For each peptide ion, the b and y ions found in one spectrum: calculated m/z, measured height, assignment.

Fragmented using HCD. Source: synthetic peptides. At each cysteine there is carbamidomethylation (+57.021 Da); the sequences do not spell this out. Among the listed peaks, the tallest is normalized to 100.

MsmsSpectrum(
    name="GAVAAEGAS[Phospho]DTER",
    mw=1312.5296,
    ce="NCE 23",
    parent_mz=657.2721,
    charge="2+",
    mz_values=[175.1190, 228.1343, 299.1714, 304.1616, 370.2085, 405.2092, 472.6715, 499.2511, 508.1900, 520.2361, 543.7086, 556.2725, 593.2428, 627.3097, 687.2345, 758.2717, 815.2931, 944.3357, 1015.3728, 1086.4099],
    intensity_values=[7, 46, 44, 7, 52, 6, 6, 46, 13, 7, 46, 9, 27, 16, 22, 10, 100, 44, 65, 46],
    ion=["y1+", "b3+", "b4+", "y2+", "b5+", "y3+", "y8++", "b6+", "y9++", "y4+", "y10++", "b7+", "y11++", "b8+", "y5+", "y6+", "y7+", "y8+", "y9+", "y10+"]
)

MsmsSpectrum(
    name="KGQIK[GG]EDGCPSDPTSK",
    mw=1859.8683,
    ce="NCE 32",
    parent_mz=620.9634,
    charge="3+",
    mz_values=[147.1128, 186.1237, 234.1448, 314.1823, 335.1925, 366.1821, 427.2664, 432.2453, 446.1975, 457.2405, 485.7513, 547.2722, 565.7666, 634.3043, 669.4042, 715.3224, 717.8119, 731.3570, 798.4468, 891.3876, 913.4738, 948.4091, 970.4952, 1063.4360, 1130.5259, 1192.4786],
    intensity_values=[3, 2, 6, 5, 2, 29, 17, 51, 3, 5, 5, 6, 4, 12, 7, 2, 3, 100, 6, 4, 7, 8, 7, 5, 13, 3],
    ion=["y1+", "b2+", "y2+", "b3+", "y3+", "y7++", "b4+", "y4+", "y8++", "b7++", "b8++", "y5+", "b9++", "y6+", "b5+", "b12++", "y12++", "y7+", "b6+", "y8+", "b7+", "y9+", "b8+", "y10+", "b9+", "y11+"]
)

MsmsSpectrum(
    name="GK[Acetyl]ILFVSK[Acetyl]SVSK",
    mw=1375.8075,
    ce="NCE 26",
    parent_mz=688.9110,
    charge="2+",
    mz_values=[147.1128, 228.1343, 234.1448, 341.2183, 420.2453, 454.3024, 575.3475, 601.3708, 660.4003, 677.3828, 776.4512, 923.5197, 1036.6038, 1149.6877],
    intensity_values=[24, 35, 13, 66, 9, 34, 14, 12, 60, 35, 35, 80, 100, 29],
    ion=["y1+", "b2+", "y2+", "b3+", "y4+", "b4+", "y10++", "b5+", "y11++", "y6+", "y7+", "y8+", "y9+", "y10+"]
)

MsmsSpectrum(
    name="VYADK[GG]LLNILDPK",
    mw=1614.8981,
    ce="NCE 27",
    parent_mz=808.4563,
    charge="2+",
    mz_values=[147.1128, 244.1656, 263.1390, 359.1925, 641.8719, 677.3904, 699.4036, 758.9221, 804.4250, 812.4876, 917.5091, 925.5717, 1257.7201, 1282.7366, 1353.7737, 1372.7471],
    intensity_values=[22, 100, 27, 12, 19, 32, 29, 16, 16, 22, 20, 38, 15, 20, 17, 17],
    ion=["y1+", "y2+", "b2+", "y3+", "y10++", "y11++", "y6+", "y12++", "b6+", "y7+", "b7+", "y8+", "b10+", "y10+", "y11+", "b11+"]
)

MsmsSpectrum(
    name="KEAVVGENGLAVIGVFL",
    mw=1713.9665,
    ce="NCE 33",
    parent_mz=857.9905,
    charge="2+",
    mz_values=[132.1019, 258.1448, 279.1703, 329.1819, 378.2387, 428.2504, 435.2602, 442.7273, 499.2693, 527.3188, 534.7878, 548.3442, 584.3220, 640.8641, 669.3748, 713.3828, 827.4258, 884.4472, 997.5313, 1068.5684, 1167.6368, 1280.7208, 1337.7423, 1436.8108],
    intensity_values=[3, 4, 100, 3, 2, 13, 2, 4, 10, 13, 33, 6, 23, 3, 9, 5, 3, 6, 10, 35, 31, 8, 11, 4],
    ion=["y1+", "b2+", "y2+", "b3+", "y3+", "b4+", "y4+", "b9++", "b10++", "b5+", "b11++", "y5+", "b12++", "b13++", "b14++", "b7+", "b8+", "b9+", "b10+", "b11+", "b12+", "b13+", "b14+", "b15+"]
)

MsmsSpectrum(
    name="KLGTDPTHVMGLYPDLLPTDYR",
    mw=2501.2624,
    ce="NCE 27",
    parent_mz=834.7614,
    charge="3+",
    mz_values=[175.1190, 338.1823, 425.7245, 475.2587, 515.2824, 540.7789, 545.2824, 569.2897, 612.3351, 625.8317, 626.8140, 651.3097, 707.3634, 764.3937, 813.4033, 850.4418, 869.9453, 877.4778, 926.4873, 949.5101, 992.5048, 994.5009, 1089.5575, 1187.5911, 1250.6561, 1252.6208, 1413.7195],
    intensity_values=[12, 54, 23, 15, 12, 8, 23, 35, 8, 54, 15, 62, 54, 15, 12, 8, 12, 15, 8, 4, 8, 8, 100, 4, 4, 15, 8],
    ion=["y1+", "y2+", "b8++", "b9++", "b5+", "b10++", "y9++", "b11++", "b6+", "b12++", "y10++", "y5+", "b13++", "y6+", "b15++", "b8+", "b16++", "y7+", "b17++", "b9+", "y8+", "y17++", "y9+", "y21++", "b12+", "y10+", "b13+"]
)

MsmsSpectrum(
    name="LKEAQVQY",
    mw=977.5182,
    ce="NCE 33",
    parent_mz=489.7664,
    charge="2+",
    mz_values=[182.0812, 242.1863, 285.6659, 310.1397, 335.2001, 371.2289, 409.2082, 442.2660, 537.2667, 570.3246, 669.3930, 797.4516],
    intensity_values=[100, 20, 12, 17, 8, 20, 4, 6, 2, 46, 38, 12],
    ion=["y1+", "b2+", "b5++", "y2+", "b6++", "b3+", "y3+", "b4+", "y4+", "b5+", "b6+", "b7+"]
)

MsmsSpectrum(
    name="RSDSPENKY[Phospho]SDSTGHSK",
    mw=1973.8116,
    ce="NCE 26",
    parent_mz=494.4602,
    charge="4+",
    mz_values=[147.1128, 214.6162, 234.1448, 265.1401, 272.1297, 308.6561, 336.6510, 359.1674, 366.1696, 371.2037, 397.1677, 409.6856, 428.2252, 435.1820, 446.1994, 453.8453, 482.8560, 510.5471, 529.2729, 531.2004, 539.5578, 579.2348, 581.2320, 595.2479, 610.2426, 616.3049, 622.7508, 652.2693, 672.2947, 680.2643, 716.7906, 723.7803, 731.3318, 765.3170, 786.3376, 818.3639, 1061.3936],
    intensity_values=[2, 5, 13, 18, 11, 56, 6, 43, 2, 7, 2, 2, 44, 27, 94, 2, 2, 35, 29, 9, 26, 7, 7, 15, 5, 10, 10, 45, 28, 100, 15, 12, 5, 15, 8, 2, 2],
    ion=["y1+", "y4++", "y2+", "y5++", "b5++", "y6++", "b6++", "b3+", "y7++", "y3+", "y10+++", "y8++", "y4+", "y11+++", "b4+", "b11+++", "b12+++", "y13+++", "y5+", "y9++", "y14+++", "b9++", "b15+++", "y10++", "b16+++", "y6+", "b10++", "y11++", "b6+", "b11++", "y12++", "b12++", "y7+", "y13++", "b7+", "y8+", "y9+"]
)

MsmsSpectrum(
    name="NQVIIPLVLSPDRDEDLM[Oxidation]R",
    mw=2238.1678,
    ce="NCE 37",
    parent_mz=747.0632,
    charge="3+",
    mz_values=[175.1190, 243.1088, 342.1772, 435.2384, 455.2613, 475.7216, 533.2351, 550.2654, 568.3453, 625.2775, 679.3079, 681.8195, 731.3538, 787.8958, 836.4222, 892.9642, 949.5062, 999.0404],
    intensity_values=[18, 100, 58, 12, 9, 3, 1, 4, 1, 3, 4, 2, 4, 1, 23, 9, 11, 6],
    ion=["y1+", "b2+", "b3+", "y3+", "b4+", "y7++", "y8++", "y4+", "b5+", "y10++", "y5+", "y11++", "y12++", "y13++", "y14++", "y15++", "y16++", "y17++"]
)

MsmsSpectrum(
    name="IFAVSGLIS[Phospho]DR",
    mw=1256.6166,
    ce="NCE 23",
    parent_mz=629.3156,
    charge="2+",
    mz_values=[175.1190, 261.1598, 290.1459, 332.1969, 431.2653, 457.1443, 518.2973, 570.2283, 572.7736, 575.3188, 688.4028, 740.3339, 827.3658, 926.4343, 997.4714],
    intensity_values=[11, 86, 7, 76, 31, 25, 11, 12, 15, 6, 9, 41, 100, 39, 91],
    ion=["y1+", "b2+", "y2+", "b3+", "b4+", "y3+", "b5+", "y4+", "y10++", "b6+", "b7+", "y6+", "y7+", "y8+", "y9+"]
)

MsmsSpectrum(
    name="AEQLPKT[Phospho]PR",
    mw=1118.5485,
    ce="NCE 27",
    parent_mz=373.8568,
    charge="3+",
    mz_values=[175.1190, 201.0870, 272.1717, 329.1456, 339.6704, 396.2124, 453.1857, 460.2417, 524.7630, 581.2807, 678.3334, 791.4175],
    intensity_values=[12, 18, 100, 4, 33, 5, 3, 3, 7, 4, 49, 3],
    ion=["y1+", "b2+", "y2+", "b3+", "y5++", "y6++", "y3+", "y7++", "y8++", "y4+", "y5+", "y6+"]
)

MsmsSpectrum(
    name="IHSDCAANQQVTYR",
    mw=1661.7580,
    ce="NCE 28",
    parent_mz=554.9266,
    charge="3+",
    mz_values=[175.1190, 251.1503, 307.1236, 333.6821, 338.1823, 342.6421, 378.1607, 397.7114, 435.1822, 439.2299, 453.2092, 454.7329, 499.2114, 538.2984, 563.2407, 613.2399, 666.3569, 684.2770, 755.3141, 794.4155, 869.3571, 908.4584, 979.4955, 997.4156, 1125.4742],
    intensity_values=[15, 17, 8, 2, 21, 20, 13, 2, 12, 82, 7, 5, 29, 100, 9, 27, 71, 71, 57, 28, 20, 27, 2, 8, 4],
    ion=["y1+", "b2+", "b5++", "y5++", "y2+", "b6++", "b7++", "y6++", "b8++", "y3+", "b4+", "y7++", "b9++", "y4+", "b10++", "b5+", "y5+", "b6+", "b7+", "y6+", "b8+", "y7+", "y8+", "b9+", "b10+"]
)